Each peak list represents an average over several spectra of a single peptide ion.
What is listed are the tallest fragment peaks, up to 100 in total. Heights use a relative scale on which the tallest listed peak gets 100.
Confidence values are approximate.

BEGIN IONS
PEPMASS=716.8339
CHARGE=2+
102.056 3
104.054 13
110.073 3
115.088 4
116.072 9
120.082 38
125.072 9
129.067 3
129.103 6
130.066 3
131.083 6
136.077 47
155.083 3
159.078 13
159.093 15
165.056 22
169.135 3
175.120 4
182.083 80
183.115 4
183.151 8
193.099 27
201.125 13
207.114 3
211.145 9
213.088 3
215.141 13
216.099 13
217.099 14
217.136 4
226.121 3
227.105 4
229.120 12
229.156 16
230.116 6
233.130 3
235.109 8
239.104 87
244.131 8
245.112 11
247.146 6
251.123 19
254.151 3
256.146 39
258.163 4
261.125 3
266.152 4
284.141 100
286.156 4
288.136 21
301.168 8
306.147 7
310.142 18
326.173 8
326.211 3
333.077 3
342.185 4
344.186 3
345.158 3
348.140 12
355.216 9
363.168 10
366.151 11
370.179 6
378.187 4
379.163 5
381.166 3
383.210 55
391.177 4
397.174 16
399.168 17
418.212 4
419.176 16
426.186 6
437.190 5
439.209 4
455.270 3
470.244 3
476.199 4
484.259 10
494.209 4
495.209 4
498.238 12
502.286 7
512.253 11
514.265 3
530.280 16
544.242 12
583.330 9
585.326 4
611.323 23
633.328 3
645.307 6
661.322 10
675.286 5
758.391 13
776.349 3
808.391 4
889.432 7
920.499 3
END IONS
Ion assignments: 182.083 = y1 +Y; 239.104 = y2 +G; 310.142 = y3 +A; 397.174 = y4 +S; 544.242 = y5 +F; 675.286 = y6 +M; 229.120 = b2 +LD; 326.173 = b3 +P; 512.253 = b4 +W; 611.323 = b5 +V; 758.391 = b6 +F; 889.432 = b7 +M; 379.163 = y4-H2O; 201.125 = a2; 484.259 = a4; 583.330 = a5; 216.099 = int(SAG); 288.136 = int(FSA-H2O); 306.147 = int(FSA); 348.140 = int(MFS-H2O); 363.168 = int(FSAG); 366.151 = int(MFS); 378.187 = int(VFM); 383.210 = int(PWV); 399.168 = int(DPW); 426.186 = int(FMF); 437.190 = int(MFSA); 498.238 = int(DPWV); 530.280 = int(PWVF); 661.322 = int(PWVFM); 808.391 = int(PWVFMF); 104.054 = imm(M); 120.082 = imm(F); 136.077 = imm(Y); 159.093 = imm(W)
Peptide call: LDPWVFMFSAGY
Est. probability: 0.99
Matched intensity: 55%
Bonds covered: 10 of 11

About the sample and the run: Origin (species): Escherichia coli. How were the ions fragmented? By HCD.